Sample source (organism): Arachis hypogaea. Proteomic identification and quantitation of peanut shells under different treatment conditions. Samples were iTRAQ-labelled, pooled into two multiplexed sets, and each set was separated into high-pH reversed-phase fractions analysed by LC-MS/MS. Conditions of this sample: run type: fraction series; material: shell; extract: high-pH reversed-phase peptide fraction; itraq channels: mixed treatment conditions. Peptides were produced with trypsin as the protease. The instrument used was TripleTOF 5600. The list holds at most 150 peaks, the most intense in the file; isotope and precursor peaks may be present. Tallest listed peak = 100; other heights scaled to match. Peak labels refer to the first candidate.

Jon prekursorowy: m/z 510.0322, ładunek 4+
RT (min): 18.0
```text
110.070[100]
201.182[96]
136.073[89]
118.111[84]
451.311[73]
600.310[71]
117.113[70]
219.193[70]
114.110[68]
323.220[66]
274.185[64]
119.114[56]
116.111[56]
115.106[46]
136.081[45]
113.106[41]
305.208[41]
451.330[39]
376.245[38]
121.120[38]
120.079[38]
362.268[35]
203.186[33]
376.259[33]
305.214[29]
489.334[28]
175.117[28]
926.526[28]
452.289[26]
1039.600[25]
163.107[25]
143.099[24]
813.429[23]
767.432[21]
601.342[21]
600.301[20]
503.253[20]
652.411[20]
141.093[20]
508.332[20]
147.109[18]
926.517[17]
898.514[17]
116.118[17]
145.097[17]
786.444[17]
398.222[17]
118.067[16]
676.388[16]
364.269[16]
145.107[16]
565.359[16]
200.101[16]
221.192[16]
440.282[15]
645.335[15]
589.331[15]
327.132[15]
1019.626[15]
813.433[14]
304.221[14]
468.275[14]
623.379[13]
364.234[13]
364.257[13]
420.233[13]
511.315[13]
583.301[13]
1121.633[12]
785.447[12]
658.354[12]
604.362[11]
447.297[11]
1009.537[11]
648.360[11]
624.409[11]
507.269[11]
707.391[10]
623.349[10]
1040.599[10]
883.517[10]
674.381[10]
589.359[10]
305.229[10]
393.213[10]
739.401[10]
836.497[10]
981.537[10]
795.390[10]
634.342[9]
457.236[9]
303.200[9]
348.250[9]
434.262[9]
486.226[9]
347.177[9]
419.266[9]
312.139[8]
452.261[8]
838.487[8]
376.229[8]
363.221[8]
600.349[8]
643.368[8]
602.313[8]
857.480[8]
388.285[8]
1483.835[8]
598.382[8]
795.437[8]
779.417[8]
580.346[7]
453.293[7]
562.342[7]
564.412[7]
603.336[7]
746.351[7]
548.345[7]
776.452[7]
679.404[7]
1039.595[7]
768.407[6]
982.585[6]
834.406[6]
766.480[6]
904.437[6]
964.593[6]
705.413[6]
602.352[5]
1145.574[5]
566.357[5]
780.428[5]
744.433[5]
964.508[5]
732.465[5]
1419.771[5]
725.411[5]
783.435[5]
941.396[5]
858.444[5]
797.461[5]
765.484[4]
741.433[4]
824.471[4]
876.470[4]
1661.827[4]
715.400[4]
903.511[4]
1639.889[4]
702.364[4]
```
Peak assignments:
175.117: y1
274.185: y2
503.253: y4
600.310: y5
452.289: b1
589.331: b2
813.433: b4
926.517: b5
1039.600: b6
486.226: y4-NH3
658.354: b3-H2O
603.336: b8-H2O++
898.514: a5
110.070: imm. H
305.214: cleaved tag
113.106: reporter
114.110: reporter
115.106: reporter
116.111: reporter
116.118: reporter
117.113: reporter
118.111: reporter
119.114: reporter
121.120: reporter
453.293: b1 M+1
1040.599: b6 M+1
Top candidate: (+304.21)-FHSHLLPSTLPNDVR (prob. 0.99)
Calculated monoisotopic mass: 2036.1110 Da
Mass error: -5.5 ppm
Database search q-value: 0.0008
Order not fixed by the main ion series: S3-H4, P7-L10, N12-D13